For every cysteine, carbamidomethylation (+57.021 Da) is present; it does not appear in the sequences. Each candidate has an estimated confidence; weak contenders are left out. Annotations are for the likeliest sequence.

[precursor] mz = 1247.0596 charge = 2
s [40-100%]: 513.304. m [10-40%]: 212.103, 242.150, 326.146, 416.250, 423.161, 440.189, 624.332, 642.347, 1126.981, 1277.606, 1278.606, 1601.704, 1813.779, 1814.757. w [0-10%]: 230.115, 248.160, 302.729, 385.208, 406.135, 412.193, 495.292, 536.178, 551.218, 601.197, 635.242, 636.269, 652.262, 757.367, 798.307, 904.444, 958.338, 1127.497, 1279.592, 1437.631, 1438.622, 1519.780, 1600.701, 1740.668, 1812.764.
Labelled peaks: 248.160 is y2 +TK; 416.250 is y4 +PA; 513.304 is y5 +P; 642.347 is y6 +E; 757.367 is y7 +D; 904.444 is y8 +F; 1277.606 is y11 +PFE; 1437.631 is y12 +C; 1600.701 is y13 +Y; 1812.764 is y15 +PD; 242.150 is b2 +IQ; 495.292 is y5-H2O; 624.332 is y6-H2O; 212.103 is internal PN; 326.146 is internal PNN; 440.189 is internal PNNN; 536.178 is internal PDYC; 636.269 is internal PFEFD; 1278.606 is y11 13C
Top hit: IQPNNNPDYCPFEFDEPPATK, high
Mods: only the fixed ones
Chemical formula: C111H157N27O37S
Mass error: +3.7 ppm
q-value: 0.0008
Protein match: Beta-hexosaminidase A (hex-1, Q22492)
Protein positions: 532-552
Protein's organism: Caenorhabditis elegans
Measured neutral mass: 2492.105 Da

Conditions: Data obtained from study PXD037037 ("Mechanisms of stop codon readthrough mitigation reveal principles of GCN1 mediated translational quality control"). The study's record names Caenorhabditis elegans and Homo sapiens. Enzyme used for proteolysis: trypsin. The spectra come from Q Exactive HF, and fragmentation was by HCD.